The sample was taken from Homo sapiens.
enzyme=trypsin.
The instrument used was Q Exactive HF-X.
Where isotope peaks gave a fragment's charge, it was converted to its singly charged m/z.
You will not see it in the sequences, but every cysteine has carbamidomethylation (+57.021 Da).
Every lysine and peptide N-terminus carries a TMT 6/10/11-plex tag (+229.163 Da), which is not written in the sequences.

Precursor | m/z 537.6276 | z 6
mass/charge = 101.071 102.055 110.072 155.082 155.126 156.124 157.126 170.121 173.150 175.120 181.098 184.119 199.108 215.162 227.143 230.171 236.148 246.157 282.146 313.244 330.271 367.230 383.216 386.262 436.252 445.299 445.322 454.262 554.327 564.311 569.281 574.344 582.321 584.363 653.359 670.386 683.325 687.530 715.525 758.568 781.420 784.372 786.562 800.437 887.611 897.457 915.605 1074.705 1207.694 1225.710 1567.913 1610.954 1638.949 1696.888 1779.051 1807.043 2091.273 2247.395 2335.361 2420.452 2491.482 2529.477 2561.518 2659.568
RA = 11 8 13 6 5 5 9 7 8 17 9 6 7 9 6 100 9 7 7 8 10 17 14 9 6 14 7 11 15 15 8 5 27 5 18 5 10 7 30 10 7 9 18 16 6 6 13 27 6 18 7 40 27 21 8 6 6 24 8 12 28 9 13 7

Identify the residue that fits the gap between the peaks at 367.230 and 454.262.
The separation is 87.032, consistent with serine (S) at residue mass 87.032.

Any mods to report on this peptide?
No, none.

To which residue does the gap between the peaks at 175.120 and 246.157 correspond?
The interval measures 71.037 and matches alanine (A), residue mass 71.037.

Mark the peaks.
175.120 → y1 +R
246.157 → y2 +A
383.216 → y3 +H
569.281 → y5 +GE
683.325 → y6 +N
784.372 → y7 +T
897.457 → y8 +L
1696.888 → y13
367.230 → b1 +H
184.119 → b1++
454.262 → b2 +S
582.321 → b3 +Q
653.359 → b4 +A
781.420 → b5 +Q
1225.710 → b7 +SK
436.252 → b2-H2O
564.311 → b3-H2O
1207.694 → b7-H2O
554.327 → a3
574.344 → int KTD
584.363 → int PEK
800.437 → int PEKTD
101.071 → immonium Q
102.055 → immonium E
110.072 → immonium H
230.171 → cleaved tag

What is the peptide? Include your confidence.
1. HSQAQSKPTTPEKTDLTNGEHAR - high, 99%

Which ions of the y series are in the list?
y1, y2, y3, y5, y6, y7, y8 and y13.